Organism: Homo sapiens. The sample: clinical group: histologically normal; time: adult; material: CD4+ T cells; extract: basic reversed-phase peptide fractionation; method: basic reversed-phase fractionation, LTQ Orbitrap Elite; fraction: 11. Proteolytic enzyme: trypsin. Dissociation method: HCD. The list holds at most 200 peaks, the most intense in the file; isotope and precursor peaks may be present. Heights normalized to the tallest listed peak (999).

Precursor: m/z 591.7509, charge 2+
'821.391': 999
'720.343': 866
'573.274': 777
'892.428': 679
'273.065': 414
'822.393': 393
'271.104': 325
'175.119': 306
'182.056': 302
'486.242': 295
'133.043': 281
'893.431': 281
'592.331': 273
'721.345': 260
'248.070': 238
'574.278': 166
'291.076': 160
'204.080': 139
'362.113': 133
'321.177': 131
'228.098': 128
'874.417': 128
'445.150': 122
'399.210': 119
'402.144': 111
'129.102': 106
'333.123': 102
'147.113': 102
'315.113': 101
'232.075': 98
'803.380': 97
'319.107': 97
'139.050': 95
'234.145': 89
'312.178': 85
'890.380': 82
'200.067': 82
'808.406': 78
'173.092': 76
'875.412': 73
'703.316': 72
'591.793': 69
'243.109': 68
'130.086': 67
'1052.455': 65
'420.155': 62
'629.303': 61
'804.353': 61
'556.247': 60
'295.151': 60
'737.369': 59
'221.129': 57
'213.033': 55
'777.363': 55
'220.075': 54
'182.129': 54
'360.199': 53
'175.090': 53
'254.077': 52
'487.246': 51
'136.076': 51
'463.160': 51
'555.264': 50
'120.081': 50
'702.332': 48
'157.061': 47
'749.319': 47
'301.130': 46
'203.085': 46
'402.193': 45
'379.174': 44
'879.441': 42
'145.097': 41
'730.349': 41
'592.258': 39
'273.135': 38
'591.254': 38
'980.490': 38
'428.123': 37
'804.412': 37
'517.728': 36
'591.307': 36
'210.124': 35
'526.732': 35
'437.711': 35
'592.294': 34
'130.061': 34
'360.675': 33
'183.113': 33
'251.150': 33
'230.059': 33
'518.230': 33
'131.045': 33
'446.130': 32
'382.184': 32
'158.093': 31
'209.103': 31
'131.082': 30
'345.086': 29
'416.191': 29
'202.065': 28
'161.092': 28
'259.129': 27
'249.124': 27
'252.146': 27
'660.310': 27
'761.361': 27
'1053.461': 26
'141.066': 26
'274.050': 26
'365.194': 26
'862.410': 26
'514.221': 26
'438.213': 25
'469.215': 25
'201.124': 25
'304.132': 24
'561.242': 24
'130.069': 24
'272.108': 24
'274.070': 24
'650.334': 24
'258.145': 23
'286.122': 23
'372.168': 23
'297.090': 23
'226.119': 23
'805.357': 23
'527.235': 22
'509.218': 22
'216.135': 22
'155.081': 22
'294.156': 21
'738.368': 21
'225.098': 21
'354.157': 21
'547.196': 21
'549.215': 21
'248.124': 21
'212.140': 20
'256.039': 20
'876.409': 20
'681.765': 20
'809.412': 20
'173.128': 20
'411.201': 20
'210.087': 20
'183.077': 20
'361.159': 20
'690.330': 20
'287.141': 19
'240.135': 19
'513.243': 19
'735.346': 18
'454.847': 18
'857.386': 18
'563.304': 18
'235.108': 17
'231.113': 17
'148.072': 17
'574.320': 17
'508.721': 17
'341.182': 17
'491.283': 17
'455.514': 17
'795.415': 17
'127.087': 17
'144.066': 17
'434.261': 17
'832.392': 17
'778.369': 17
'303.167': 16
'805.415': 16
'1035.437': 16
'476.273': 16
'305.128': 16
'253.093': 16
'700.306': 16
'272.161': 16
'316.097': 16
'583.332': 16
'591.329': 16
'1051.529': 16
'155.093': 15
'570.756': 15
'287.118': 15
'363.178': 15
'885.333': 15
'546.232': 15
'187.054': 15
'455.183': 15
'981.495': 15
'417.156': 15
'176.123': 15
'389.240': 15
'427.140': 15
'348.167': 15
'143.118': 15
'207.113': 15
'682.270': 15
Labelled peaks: y1 +R 175.119; y2 +H 312.178; y3 +S 399.210; y4 +S 486.242; y5 +S 573.274; y5^2 287.141; y6 +F 720.343; y6^2 360.675; y7 +T 821.391; y7^2 411.201; y8 +A 892.428; y9 +C[Carbamidomethyl] 1052.455; y9^2 526.732; b1 +[Carbamyl]-S 131.045; b2 +C[Carbamidomethyl] 291.076; b3 +A 362.113; b4 +T 463.160; y1-NH3 158.093; y2-NH3 295.151; y3-NH3 382.184; y4-NH3 469.215; y5-H2O 555.264; y5-NH3 556.247; y6-H2O 702.332; y6-NH3 703.316; y7-H2O 803.380; y7-H2O^2 402.193; y8-H2O 874.417; y8-H2O^2 437.711; y9-NH3 1035.437; y9-H2O^2 517.728; b2-H2O 273.065; b4-H2O 445.150; internal-AT-CO 145.097; internal-AT-H2O 155.081; internal-AT 173.092; internal-C[Carbamidomethyl]A-CO 204.080; internal-FS-CO 207.113; internal-TF-CO 221.129; internal-SH 225.098; internal-TF-H2O 231.113; internal-C[Carbamidomethyl]A 232.075; internal-FS 235.108; internal-TF 249.124; internal-C[Carbamidomethyl]AT-H2O 315.113; internal-C[Carbamidomethyl]AT 333.123; imm F 120.081; imm C(cam) 133.043; y1 13C 176.123; b2-H2O 13C 274.070; y8-H2O^2 13C 438.213; y4 13C 487.246; y9-H2O^2 13C 518.230; y9^2 13C 527.235; y5 13C 574.278; y6 13C 721.345; y7 13C 822.393; y8 13C 893.431; y9 13C 1053.461
Rank 1: [Carbamyl]-SC[Carbamidomethyl]ATFSSSHR (0.99)
Mods: carbamylation on the N-terminus and carbamidomethylation on C2
Share of listed intensity explained: 59%
Source protein: Protein transport protein Sec31A (SEC31A, O94979)
Residues: 59-68
Species: Homo sapiens
Residues the ladder does not order: none